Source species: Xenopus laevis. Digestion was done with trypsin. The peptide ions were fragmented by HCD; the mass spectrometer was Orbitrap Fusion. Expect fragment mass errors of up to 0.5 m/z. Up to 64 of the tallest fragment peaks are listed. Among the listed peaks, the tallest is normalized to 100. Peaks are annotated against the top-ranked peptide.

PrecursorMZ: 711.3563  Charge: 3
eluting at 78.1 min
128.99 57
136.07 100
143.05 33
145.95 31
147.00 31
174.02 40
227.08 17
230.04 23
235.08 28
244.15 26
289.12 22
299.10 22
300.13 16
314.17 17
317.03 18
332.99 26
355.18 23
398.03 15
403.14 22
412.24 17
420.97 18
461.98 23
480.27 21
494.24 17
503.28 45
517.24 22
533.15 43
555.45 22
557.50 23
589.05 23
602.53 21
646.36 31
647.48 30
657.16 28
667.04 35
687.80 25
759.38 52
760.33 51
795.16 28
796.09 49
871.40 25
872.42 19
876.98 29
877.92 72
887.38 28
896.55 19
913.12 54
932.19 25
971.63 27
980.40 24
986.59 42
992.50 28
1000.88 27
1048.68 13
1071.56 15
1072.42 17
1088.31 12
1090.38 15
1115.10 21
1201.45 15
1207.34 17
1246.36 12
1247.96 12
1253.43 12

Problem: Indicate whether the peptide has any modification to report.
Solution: Reportable modification: yes; acetylation on the N-terminus.

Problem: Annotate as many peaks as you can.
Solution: {"y3": 332.99, "y5": 533.15, "y6": 646.36, "y7": 759.38, "y8": 887.38, "y10": 1071.56, "y18²⁺": 980.40, "b1": 174.02, "b2": 289.12, "b3": 403.14, "b8": 932.19, "b12²⁺": 687.80, "y1-H2O": 128.99, "y2-H2O": 244.15, "a1": 145.95}

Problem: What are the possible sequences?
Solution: [Acetyl]-MDNSGKEKEALQLLAEADK (99%)

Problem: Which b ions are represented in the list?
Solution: b1, b2, b3, b8 and b12.